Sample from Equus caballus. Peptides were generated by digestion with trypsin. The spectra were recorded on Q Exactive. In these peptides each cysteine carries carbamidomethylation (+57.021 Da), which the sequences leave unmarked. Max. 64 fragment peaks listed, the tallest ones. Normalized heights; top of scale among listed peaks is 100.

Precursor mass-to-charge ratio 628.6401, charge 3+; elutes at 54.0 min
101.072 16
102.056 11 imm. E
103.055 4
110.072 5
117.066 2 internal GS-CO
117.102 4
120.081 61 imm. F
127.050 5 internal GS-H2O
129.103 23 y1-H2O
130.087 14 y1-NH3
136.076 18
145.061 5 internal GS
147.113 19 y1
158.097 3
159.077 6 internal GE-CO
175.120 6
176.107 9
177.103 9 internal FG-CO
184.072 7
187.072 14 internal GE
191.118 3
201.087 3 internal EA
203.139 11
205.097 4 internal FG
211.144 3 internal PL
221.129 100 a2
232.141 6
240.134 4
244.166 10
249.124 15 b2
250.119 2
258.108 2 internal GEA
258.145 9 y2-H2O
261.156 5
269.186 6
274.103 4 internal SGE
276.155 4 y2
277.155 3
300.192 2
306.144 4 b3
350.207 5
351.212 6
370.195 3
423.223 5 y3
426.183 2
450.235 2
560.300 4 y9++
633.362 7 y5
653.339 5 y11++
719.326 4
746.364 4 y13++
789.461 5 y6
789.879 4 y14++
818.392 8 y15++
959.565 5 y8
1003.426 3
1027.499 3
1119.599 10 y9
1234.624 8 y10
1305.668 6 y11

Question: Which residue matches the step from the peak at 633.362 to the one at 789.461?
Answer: The peaks are 156.099 apart, matching arginine (R) with residue mass 156.101.

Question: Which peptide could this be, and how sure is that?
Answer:
#1 TFGSGEADCGLRPLFEK	99%

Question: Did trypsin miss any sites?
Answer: There are none.

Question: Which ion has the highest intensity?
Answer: Identity of m/z 221.129: a2 - the first 2 residues (TF), charge 1+, minus CO.

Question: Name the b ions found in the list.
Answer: b2 and b3.

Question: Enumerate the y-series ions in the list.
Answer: y1, y2, y3, y5, y6, y8, y9, y10, y11, y13, y14 and y15.